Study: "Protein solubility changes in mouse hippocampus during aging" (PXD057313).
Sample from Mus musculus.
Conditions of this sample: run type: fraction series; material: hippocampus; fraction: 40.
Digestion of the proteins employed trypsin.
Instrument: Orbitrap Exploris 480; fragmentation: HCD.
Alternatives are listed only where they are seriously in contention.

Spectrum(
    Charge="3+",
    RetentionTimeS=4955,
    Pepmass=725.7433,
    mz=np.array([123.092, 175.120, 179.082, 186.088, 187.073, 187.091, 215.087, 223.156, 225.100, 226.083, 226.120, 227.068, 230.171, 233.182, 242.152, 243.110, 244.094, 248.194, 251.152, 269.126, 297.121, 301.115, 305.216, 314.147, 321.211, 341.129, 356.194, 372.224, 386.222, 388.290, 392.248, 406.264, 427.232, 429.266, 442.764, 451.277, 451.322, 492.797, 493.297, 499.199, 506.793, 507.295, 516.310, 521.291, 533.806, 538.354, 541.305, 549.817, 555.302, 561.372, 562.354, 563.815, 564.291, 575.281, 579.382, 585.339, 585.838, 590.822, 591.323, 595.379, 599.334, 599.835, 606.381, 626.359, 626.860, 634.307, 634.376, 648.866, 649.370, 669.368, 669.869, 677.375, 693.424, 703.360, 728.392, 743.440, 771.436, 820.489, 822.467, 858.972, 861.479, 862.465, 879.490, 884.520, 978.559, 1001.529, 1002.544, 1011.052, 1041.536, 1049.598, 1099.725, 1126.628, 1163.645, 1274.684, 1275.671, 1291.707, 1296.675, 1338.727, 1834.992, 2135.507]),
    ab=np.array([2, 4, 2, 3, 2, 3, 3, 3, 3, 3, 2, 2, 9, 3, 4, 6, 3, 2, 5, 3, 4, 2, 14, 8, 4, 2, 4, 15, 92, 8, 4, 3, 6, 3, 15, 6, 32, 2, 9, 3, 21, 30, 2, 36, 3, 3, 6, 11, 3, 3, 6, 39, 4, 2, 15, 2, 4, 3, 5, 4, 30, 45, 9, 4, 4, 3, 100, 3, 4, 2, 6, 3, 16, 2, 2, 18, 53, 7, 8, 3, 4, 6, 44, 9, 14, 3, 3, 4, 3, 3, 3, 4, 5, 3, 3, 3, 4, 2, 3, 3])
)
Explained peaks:
NA internal 186.09
GE internal 187.07
LH-CO internal 223.16
EN-H2O internal 226.08
IQ internal 242.15
QN internal 243.11
EN internal 244.09
LH internal 251.15
GEN internal 301.12
tag ion 305.22
QNA internal 314.15
IQN internal 356.19
b4 2+ 386.22
b1 392.25
IQNA internal 427.23
b5 2+ 442.76
y1 451.32
a2 493.30
b6 2+ 506.79
b2 521.29
b7-NH3 2+ 555.30
y2-H2O 561.37
y2-NH3 562.35
b7 2+ 563.82
y2 579.38
b8-NH3 2+ 590.82
b8 2+ 599.33
a3 606.38
b3 634.38
b9 2+ 648.87
b9 2+ M+1 649.37
b10 2+ 677.38
y3 693.42
a4 743.44
b4 771.44
y4 822.47
y5-H2O 861.48
y5-NH3 862.47
y5 879.49
b5 884.52
y6 978.56
y7 1049.60
b7 1126.63
y8 1163.65
y9 1291.71
Leading candidate: (+304.21)-SELHIQNAVGENQK(+304.21)
Estimated probability: 99%
Elemental formula: C81[13C]14H157N23[15N]4O30; Calculated monoisotopic mass: 2174.1941 Da; Precursor mass error: +6.4 ppm; Intensity explained: 71%; Bonds covered: 13 of 13; Neutral mass: 2174.208 Da; Order taken from the database: none